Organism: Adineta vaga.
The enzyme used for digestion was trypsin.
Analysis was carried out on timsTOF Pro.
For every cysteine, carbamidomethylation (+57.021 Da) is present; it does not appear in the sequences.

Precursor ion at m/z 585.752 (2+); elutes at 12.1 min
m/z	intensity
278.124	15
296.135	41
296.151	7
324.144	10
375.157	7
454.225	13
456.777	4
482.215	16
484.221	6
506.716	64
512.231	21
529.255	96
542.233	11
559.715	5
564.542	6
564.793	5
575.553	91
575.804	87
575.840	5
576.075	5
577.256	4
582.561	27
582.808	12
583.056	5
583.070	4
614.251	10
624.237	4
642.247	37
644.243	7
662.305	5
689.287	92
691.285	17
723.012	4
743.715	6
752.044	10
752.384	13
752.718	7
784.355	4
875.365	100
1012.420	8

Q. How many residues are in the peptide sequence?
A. Peptide length = 9 residues.

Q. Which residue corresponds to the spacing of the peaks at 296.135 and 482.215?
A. For a gap of 186.080, the match is tryptophan (W), with residue mass 186.079.

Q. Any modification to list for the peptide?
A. Nope.

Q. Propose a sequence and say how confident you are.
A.
- SAHWCPPCR (99%)

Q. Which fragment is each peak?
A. y4 at 529.255, y5 +C at 689.287, y6 +W at 875.365, y7 +H at 1012.420, y7 2+ at 506.716, y8 2+ +A at 542.233, b3 +SAH at 296.135, b4 +W at 482.215, b5 +C at 642.247, y4-NH3 at 512.231, b3-H2O at 278.124, b5-H2O at 624.237, a5 at 614.251, internal-HW-CO at 296.151, internal-HW at 324.144